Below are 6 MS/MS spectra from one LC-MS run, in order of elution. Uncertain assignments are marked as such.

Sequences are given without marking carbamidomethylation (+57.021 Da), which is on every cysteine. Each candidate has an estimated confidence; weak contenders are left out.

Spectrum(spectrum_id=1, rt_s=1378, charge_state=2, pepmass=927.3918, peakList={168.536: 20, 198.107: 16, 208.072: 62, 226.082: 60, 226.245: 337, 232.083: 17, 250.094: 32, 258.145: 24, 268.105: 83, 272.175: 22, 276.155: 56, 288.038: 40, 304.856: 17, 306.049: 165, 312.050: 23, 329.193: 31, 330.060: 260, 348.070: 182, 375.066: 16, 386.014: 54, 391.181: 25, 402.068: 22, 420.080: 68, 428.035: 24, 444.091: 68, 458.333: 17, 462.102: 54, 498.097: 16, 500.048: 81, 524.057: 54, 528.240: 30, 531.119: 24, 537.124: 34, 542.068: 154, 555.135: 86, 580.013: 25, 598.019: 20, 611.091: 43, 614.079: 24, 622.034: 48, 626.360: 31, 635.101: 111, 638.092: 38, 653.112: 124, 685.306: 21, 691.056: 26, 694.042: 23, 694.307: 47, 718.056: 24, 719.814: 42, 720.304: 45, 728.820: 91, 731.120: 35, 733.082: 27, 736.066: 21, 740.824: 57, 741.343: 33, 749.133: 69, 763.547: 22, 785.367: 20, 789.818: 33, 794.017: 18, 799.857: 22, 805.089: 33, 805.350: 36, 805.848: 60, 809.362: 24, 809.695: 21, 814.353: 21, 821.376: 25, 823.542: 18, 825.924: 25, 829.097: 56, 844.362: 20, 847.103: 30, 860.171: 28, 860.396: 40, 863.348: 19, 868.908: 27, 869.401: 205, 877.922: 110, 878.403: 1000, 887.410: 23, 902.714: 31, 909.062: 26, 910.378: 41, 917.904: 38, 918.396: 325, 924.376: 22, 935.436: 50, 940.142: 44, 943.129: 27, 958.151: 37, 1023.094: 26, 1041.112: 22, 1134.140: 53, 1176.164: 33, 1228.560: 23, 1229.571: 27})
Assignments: 276.16 y2 +EK, 391.18 y3 +D, 528.24 y4 +H, 741.34 y7 +GGV, 878.40 y8 +H, 935.44 y9 +G, 694.31 y13²⁺, 789.82 b14²⁺, 258.15 y2-H2O, 860.40 y8-H2O, 685.31 y13-H2O²⁺, 728.82 y14-H3PO4²⁺, 785.37 y15-H3PO4²⁺, 821.38 b7-H3PO4, 1228.56 b12-H3PO4, 740.82 b14-H3PO4²⁺, 805.35 b15-H3PO4²⁺, 272.18 a2, 918.40 prec-H2O²⁺, 805.85 b15-H3PO4²⁺ M+1, 1229.57 b12-H3PO4 M+1
Proposed sequence: WLS[+79.9663]SNNHGHGGVHDEK
Chance of being right: 0.60
Close rivals: WLSS[+79.9663]NNHGHGGVHDEK, probability 0.40
Too few site-determining ions to place the modification firmly.

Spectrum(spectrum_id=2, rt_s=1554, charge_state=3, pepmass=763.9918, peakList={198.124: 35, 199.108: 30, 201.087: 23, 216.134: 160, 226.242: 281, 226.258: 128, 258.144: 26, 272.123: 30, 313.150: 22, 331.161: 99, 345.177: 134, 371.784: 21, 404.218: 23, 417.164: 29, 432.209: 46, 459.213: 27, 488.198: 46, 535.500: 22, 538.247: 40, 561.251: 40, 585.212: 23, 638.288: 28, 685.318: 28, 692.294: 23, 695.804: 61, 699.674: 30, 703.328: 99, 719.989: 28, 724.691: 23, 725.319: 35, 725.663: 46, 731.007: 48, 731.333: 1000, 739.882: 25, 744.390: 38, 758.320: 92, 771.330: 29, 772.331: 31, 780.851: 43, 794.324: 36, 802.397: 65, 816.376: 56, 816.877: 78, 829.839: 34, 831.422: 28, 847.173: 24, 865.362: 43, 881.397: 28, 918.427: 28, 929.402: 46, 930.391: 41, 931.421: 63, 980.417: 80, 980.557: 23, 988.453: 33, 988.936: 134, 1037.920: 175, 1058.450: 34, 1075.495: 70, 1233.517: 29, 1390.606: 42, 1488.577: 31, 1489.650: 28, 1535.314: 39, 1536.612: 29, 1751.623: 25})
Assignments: 771.33 y6, 929.40 y8 +SA, 1058.45 y9 +E, 1488.58 y13, 794.32 y14²⁺ +V, 829.84 y15²⁺ +A, 865.36 y16²⁺ +A, 980.42 y18²⁺ +TE, 1037.92 y19²⁺ +D, 216.13 b2 +SK, 331.16 b3 +D, 432.21 b4 +T, 561.25 b5 +E, 703.33 b7 +AA, 802.40 b8 +V, 459.21 b9²⁺ +D, 988.45 b10 +A, 258.14 y2-H2O, 345.18 y3-H3PO4, 744.39 y7-H3PO4, 831.42 y8-H3PO4, 1075.50 y10-H3PO4, 538.25 y10-H3PO4²⁺, 638.29 y12-H3PO4²⁺, 1390.61 y13-H3PO4, 695.80 y13-H3PO4²⁺, 1489.65 y14-H3PO4, 780.85 y15-H3PO4²⁺, 816.38 y16-H3PO4²⁺, 931.42 y18-H3PO4²⁺, 988.94 y19-H3PO4²⁺, 198.12 b2-H2O, 199.11 b2-NH3, 313.15 b3-H2O, 272.12 b5-H2O²⁺, 685.32 b7-H2O, 731.33 prec-H3PO4³⁺, 758.32 prec-NH3³⁺, 201.09 internal EA, 417.16 internal DTEA, 816.88 y16-H3PO4²⁺ M+1
Proposed sequence: SKDTEAAVDAEDESAAEKS[+79.9663]EK
Chance of being right: 0.99
Mass error: +0.1 ppm; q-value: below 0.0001

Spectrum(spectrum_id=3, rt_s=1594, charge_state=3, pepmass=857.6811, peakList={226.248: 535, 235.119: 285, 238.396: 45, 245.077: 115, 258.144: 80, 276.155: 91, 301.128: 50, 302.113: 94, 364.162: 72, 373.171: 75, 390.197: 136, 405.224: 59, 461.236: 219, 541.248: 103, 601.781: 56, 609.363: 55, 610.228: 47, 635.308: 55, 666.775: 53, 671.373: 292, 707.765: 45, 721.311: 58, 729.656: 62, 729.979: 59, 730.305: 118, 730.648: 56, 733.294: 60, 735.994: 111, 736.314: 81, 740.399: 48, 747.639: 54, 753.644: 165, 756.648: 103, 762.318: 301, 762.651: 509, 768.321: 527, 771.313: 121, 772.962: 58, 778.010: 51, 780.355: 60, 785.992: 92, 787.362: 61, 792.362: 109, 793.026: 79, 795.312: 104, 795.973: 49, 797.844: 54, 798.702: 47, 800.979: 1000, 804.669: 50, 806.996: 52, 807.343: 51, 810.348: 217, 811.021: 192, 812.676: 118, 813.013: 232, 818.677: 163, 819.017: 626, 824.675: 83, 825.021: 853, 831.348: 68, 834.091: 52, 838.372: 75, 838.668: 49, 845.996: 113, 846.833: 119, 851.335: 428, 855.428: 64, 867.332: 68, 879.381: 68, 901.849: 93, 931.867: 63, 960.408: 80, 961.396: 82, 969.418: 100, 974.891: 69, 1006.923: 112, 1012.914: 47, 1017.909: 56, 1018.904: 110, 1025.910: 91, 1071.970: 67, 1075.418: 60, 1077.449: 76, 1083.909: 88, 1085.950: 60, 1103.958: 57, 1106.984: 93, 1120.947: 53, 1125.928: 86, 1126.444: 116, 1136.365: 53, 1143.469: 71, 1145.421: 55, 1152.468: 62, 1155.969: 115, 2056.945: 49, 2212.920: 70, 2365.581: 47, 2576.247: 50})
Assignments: 276.16 y2 +EK, 390.20 y3 +N, 461.24 y4 +A, 671.37 y6 +PI, 838.37 y7 +S[+79.9663], 541.25 y9²⁺ +KD, 846.83 y14²⁺, 1083.91 y18²⁺, 800.98 y20³⁺ +PH, 405.22 b4, 635.31 b6 +ET, 879.38 b8 +ED, 867.33 b15²⁺, 258.14 y2-H2O, 373.17 y3-NH3, 740.40 y7-H3PO4, 855.43 y8-H3PO4, 797.84 y14-H3PO4²⁺, 901.85 b16-H3PO4²⁺, 1006.92 b18-H3PO4²⁺, 825.02 prec-H3PO4³⁺, 364.16 internal PHE
Proposed sequence: VAPHETEDNNTS[+79.9663]DKDS[+79.9663]PIANEK
Chance of being right: 0.70
Close rivals: VAPHETEDNNT[+79.9663]SDKDS[+79.9663]PIANEK, probability 0.20
Too few site-determining ions to place the modification firmly.

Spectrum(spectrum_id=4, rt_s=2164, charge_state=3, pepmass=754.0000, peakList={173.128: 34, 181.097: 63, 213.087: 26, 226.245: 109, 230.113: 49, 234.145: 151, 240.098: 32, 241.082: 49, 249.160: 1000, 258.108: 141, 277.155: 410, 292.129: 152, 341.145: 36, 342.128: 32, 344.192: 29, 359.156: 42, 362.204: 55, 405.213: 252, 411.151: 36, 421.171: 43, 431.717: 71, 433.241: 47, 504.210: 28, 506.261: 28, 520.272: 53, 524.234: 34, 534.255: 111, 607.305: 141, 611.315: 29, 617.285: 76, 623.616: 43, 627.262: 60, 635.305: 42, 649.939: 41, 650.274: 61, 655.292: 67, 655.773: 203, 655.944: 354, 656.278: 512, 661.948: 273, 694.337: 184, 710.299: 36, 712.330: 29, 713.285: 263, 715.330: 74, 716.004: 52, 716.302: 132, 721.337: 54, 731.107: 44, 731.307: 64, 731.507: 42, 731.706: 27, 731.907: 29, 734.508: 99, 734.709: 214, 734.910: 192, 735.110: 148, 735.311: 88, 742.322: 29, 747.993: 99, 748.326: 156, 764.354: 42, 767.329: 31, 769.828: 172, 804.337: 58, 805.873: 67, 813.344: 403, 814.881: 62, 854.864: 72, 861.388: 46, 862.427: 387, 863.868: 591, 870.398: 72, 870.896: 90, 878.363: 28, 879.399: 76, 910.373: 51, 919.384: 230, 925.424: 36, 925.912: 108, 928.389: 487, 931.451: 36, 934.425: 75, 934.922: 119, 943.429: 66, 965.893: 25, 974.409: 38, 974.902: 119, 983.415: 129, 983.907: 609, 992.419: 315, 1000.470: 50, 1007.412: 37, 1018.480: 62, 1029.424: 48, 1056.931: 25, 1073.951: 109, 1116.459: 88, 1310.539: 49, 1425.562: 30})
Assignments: 234.15 y2 +SK, 362.20 y3 +Q, 433.24 y4 +A, 520.27 y5 +S, 607.31 y6 +S, 694.34 y7 +S, 862.43 y9 +PA, 431.72 y9²⁺, 1029.42 y10 +S[+79.9663], 1116.46 y11 +S, 627.26 y12²⁺ +H, 1310.54 y13 +G, 655.77 y13²⁺, 1425.56 y14 +D, 713.29 y14²⁺, 769.83 y15²⁺ +I, 813.34 y16²⁺ +S, 863.87 y17²⁺ +T, 928.39 y18²⁺ +E, 992.42 y19²⁺ +Q, 661.95 y19³⁺, 1073.95 y20²⁺ +Y, 716.30 y20³⁺, 277.16 b2 +LY, 405.21 b3 +Q, 534.26 b4 +E, 635.31 b5 +T, 344.19 y3-H2O, 931.45 y10-H3PO4, 1018.48 y11-H3PO4, 764.35 y16-H3PO4²⁺, 804.34 y16-H2O²⁺, 814.88 y17-H3PO4²⁺, 854.86 y17-H2O²⁺, 879.40 y18-H3PO4²⁺, 919.38 y18-H2O²⁺, 943.43 y19-H3PO4²⁺, 983.42 y19-H2O²⁺, 983.91 y19-NH3²⁺, 249.16 a2, 506.26 a4, 721.34 prec-H3PO4³⁺, 747.99 prec-H2O³⁺, 748.33 prec-NH3³⁺, 230.11 internal QE-CO, 240.10 internal QE-H2O, 258.11 internal QE, 292.13 internal YQ, 341.15 internal QET-H2O, 359.16 internal QET, 421.17 internal YQE
Proposed sequence: LYQETSIDGHSS[+79.9663]PASSSAQSK
Chance of being right: 0.98
Mass error: +3.9 ppm; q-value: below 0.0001

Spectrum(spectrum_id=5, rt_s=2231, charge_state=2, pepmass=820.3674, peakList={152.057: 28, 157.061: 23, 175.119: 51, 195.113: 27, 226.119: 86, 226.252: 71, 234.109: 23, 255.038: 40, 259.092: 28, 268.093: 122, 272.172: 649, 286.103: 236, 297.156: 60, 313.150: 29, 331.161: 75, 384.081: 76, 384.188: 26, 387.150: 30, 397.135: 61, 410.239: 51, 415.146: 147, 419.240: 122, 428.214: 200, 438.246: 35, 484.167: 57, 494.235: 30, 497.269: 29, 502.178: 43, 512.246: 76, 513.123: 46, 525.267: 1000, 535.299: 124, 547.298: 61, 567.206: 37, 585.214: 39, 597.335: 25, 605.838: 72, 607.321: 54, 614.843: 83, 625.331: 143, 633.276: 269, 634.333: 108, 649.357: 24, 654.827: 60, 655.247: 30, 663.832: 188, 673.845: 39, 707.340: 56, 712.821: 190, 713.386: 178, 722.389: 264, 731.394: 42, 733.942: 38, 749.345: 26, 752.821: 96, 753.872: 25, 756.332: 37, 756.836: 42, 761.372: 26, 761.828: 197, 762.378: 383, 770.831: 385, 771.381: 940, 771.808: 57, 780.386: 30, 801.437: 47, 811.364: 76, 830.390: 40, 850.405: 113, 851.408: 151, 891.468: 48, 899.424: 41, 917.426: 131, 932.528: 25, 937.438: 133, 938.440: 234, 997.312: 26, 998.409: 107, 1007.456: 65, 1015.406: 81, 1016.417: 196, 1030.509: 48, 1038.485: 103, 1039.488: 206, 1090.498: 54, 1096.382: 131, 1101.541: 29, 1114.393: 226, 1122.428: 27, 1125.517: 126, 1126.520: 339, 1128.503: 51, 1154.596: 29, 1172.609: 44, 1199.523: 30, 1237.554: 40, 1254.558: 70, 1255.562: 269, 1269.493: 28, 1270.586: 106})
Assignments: 175.12 y1 +R, 272.17 y2 +P, 633.28 y5 +PPS[+79.9663], 761.37 y6 +K, 1015.41 y8 +SS[+79.9663], 1199.52 y10 +AI, 712.82 y12²⁺ +PQ, 756.33 y13²⁺ +S, 313.15 b4, 512.25 b6 +QA, 625.33 b7 +I, 1007.46 b10 +SS[+79.9663]K, 438.25 y4-H3PO4, 535.30 y5-H3PO4, 830.39 y7-H3PO4, 917.43 y8-H3PO4, 1030.51 y9-H3PO4, 1101.54 y10-H3PO4, 663.83 y12-H3PO4²⁺, 494.24 b6-H2O, 607.32 b7-H2O, 1270.59 b13-H3PO4, 597.34 a7, 771.38 prec-H3PO4²⁺, 811.36 prec-H2O²⁺, 297.16 internal PQA, 384.19 internal ASPQ, 410.24 internal PQAI, 497.27 internal PQAIS, 756.84 y13²⁺ M+1
Proposed sequence: GASPQAISS[+79.9663]KPPS[+79.9663]PR
Chance of being right: 0.70
Close rivals: GASPQAIS[+79.9663]SKPPS[+79.9663]PR, probability 0.25
Too few site-determining ions to place the modification firmly.

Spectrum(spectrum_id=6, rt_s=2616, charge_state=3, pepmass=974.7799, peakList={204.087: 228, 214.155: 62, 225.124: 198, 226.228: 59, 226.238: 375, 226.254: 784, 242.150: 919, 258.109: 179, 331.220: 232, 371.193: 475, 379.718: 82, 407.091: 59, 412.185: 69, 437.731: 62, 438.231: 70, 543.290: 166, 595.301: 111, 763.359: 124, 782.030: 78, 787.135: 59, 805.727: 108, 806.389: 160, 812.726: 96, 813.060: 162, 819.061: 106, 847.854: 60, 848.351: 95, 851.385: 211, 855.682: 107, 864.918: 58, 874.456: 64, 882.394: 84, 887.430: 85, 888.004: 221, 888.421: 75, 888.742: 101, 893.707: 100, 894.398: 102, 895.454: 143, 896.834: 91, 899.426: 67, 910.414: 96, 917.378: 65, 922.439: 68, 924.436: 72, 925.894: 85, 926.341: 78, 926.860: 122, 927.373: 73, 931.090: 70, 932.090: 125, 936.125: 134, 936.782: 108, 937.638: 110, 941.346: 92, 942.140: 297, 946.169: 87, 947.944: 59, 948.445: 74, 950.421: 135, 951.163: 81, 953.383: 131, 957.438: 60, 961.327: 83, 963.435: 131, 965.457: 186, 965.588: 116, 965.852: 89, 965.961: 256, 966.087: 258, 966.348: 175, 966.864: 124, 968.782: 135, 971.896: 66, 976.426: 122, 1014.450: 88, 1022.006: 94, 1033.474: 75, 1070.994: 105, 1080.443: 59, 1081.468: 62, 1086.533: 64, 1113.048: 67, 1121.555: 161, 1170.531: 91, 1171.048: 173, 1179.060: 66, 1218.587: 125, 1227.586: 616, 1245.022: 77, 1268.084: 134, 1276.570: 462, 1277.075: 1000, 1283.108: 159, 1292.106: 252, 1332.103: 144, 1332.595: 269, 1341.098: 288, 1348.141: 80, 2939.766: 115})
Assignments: 331.22 y2 +RR, 379.72 y6²⁺, 595.30 y10²⁺, 887.43 y16²⁺, 1014.45 y18²⁺ +SS[+79.9663], 1070.99 y19²⁺ +I, 1170.53 y21²⁺ +AQ, 1276.57 y23²⁺ +PD, 851.39 y23³⁺, 1341.10 y24²⁺ +E, 894.40 y24³⁺, 242.15 b2 +IQ, 371.19 b3 +E, 895.45 b8, 1022.01 y19-H3PO4²⁺, 1121.56 y21-H3PO4²⁺, 1179.06 y22-H3PO4²⁺, 1227.59 y23-H3PO4²⁺, 1292.11 y24-H3PO4²⁺, 1332.10 y24-H2O²⁺, 1332.60 y24-NH3²⁺, 225.12 b2-NH3, 965.46 b9-NH3, 214.16 a2, 968.78 prec-H2O³⁺, 412.19 internal PDAQ, 1277.08 y23²⁺ M+1
Proposed sequence: IQEPDAQISS[+79.9663]ENGNVASENTKPSDRR
Chance of being right: 0.50
Close rivals: IQEPDAQIS[+79.9663]SENGNVASENTKPSDRR, probability 0.35
Too few site-determining ions to place the modification firmly.

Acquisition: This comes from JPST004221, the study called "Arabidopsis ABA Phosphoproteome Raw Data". The sample comes from Arabidopsis thaliana. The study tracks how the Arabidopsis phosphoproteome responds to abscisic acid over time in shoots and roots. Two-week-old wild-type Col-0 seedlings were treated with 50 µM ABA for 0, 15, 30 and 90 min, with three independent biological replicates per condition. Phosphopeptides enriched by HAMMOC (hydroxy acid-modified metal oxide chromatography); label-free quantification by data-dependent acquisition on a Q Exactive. Sample conditions: strain: Col-0; genotype: wild type; material: shoot; treatment: abscisic acid (ABA); dose: 50 µM; time: 90 min; extract: phosphopeptide enrichment (HAMMOC). Proteins were subjected to digestion with trypsin. Fragment spectra were generated by HCD and measured on Q Exactive.